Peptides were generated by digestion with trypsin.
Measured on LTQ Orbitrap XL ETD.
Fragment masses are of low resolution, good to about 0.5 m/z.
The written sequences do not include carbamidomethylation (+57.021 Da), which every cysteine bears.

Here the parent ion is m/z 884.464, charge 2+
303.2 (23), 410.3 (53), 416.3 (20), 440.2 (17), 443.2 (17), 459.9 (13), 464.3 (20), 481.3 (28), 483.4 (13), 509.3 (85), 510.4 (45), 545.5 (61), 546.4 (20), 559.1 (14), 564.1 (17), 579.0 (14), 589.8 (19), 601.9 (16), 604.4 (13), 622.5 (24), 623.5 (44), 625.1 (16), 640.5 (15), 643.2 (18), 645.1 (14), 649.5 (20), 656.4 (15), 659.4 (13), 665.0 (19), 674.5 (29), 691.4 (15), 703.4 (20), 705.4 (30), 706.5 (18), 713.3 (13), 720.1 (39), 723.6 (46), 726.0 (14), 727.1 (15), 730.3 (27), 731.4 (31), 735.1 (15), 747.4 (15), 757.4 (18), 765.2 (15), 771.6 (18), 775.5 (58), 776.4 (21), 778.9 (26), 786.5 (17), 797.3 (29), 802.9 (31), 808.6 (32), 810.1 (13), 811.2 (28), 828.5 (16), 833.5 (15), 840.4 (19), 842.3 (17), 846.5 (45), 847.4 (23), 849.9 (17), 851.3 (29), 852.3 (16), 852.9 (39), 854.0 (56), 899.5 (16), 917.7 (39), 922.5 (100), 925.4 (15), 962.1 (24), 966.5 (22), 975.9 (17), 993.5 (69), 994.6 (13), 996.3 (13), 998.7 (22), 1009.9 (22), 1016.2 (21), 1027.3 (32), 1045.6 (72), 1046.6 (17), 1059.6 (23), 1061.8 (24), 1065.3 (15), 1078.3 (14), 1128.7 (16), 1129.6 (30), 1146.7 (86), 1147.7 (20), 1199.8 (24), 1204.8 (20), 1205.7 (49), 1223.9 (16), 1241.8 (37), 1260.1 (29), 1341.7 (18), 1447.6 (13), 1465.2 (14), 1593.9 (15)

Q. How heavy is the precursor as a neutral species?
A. 1766.913 Da; that is (m/z − 1.00728) times 2.

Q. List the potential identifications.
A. (pyro)-QGLQVLTQAATEELQR (very high, 99%)

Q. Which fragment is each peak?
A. 303.2 is y2+, 410.3 is b4+, 416.3 is y3+, 481.3 is a5+, 509.3 is b5+, 545.5 is y4+, 546.4 is y4+ M+1, 604.4 is b6-H2O+, 622.5 is b6+, 656.4 is y5-H2O+, 674.5 is y5+, 705.4 is b7-H2O+, 723.6 is b7+, 775.5 is y6+, 776.4 is y6+ M+1, 828.5 is y7-H2O+, 833.5 is b8-H2O+, 846.5 is y7+, 847.4 is y7+ M+1, 917.7 is y8+, 922.5 is b9+, 993.5 is b10+, 994.6 is b10+ M+1, 1045.6 is y9+, 1046.6 is y9+ M+1, 1128.7 is y10-H2O+, 1129.6 is y10-NH3+, 1146.7 is y10+, 1147.7 is y10+ M+1, 1205.7 is b12-H2O+, 1593.9 is b15+

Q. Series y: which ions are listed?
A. y2, y3, y4, y5, y6, y7, y8, y9 and y10.

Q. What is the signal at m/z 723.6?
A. The peak at m/z 723.6 comes from b7+, that is, the first 7 residues (QGLQVLT), charge 1+.

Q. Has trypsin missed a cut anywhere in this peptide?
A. No missed sites.